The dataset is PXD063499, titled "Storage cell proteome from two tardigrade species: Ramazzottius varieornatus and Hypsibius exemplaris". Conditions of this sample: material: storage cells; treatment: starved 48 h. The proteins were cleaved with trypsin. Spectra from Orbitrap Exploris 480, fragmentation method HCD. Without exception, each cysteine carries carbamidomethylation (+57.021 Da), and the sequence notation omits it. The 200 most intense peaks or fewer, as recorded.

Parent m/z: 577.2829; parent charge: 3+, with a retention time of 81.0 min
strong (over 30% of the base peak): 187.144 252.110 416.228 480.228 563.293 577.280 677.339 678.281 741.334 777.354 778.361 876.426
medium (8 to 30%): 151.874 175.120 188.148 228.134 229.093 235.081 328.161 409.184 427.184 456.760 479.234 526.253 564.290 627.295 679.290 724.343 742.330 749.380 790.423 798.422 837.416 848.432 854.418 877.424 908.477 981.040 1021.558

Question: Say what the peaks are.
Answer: 175.120 -> y1 +R, 409.184 -> y3 +SM[Oxidation], 480.228 -> y4 +A, 627.295 -> y5 +F, 741.334 -> y6 +N, 854.418 -> y7 +I, 252.110 -> b2 +NH, 678.281 -> b6, 777.354 -> b7 +V, 876.426 -> b8 +V, 416.228 -> y4-64, 563.293 -> y5-64, 677.339 -> y6-64, 790.423 -> y7-64, 235.081 -> b2-17, 848.432 -> a8, 577.280 -> parent^3, 228.134 -> int(IN), 427.184 -> int(PDVD), 526.253 -> int(PDVDV), 679.290 -> b6+i, 778.361 -> b7+i, 877.424 -> b8+i

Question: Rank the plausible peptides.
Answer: NHPDVDVVINFASM[Oxidation]R, high

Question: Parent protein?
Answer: ATP-citrate synthase (RvY_16160-1, A0A1D1W585, Ramazzottius varieornatus), residues 565 to 579.

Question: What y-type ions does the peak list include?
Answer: y1, y3, y4, y5, y6 and y7.

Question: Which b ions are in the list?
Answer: b2, b6, b7 and b8.